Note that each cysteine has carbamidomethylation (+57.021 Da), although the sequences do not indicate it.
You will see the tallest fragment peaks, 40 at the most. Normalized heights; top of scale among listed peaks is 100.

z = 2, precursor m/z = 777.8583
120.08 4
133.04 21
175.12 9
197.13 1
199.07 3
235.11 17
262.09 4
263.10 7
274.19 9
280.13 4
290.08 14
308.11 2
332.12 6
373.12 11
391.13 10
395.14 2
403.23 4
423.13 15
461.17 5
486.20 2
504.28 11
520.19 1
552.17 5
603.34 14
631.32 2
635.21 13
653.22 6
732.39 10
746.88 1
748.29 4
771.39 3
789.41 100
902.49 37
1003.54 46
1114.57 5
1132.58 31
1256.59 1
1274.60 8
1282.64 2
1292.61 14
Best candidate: DFCETIGEVTEVR
ID confidence: high, 99%
Also possible: none close
Modified residues: only the fixed ones; Formula: C65H103N17O25S; Theoretical neutral mass: 1553.7032 Da; Intensity explained: 93%; Backbone bonds with an ion: 11 of 12; Measured neutral mass: 1553.702 Da; Stretches of unproven order: D1-F2
Fragment assignments: 120.08 = F immonium, 133.04 = C(cam) immonium, 175.12 = y1, 235.11 = a2, 262.09 = int(CE-CO), 263.10 = b2, 274.19 = y2, 290.08 = int(CE), 308.11 = int(FC), 373.12 = int(CET-H2O), 391.13 = int(CET), 395.14 = a3, 403.23 = y3, 423.13 = b3, 504.28 = y4, 552.17 = b4, 603.34 = y5, 635.21 = b5-H2O, 653.22 = b5, 732.39 = y6, 748.29 = b6-H2O, 771.39 = y7-H2O, 789.41 = y7, 902.49 = y8, 1003.54 = y9, 1114.57 = y10-H2O, 1132.58 = y10, 1274.60 = y11-H2O, 1292.61 = y11

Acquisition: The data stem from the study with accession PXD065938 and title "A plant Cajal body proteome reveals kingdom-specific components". Derived from Nicotiana benthamiana. Sample conditions: material: leaf nuclear fractions and isolated Cajal bodies; extract: fluorescence-activated sorted nuclei and particles, crosslink reversed; method: label-free, Orbitrap Exploris 480, top20 HCD; pooled peak list. Peptides were generated by digestion with trypsin. Note that fragments of known charge are reported as if singly charged.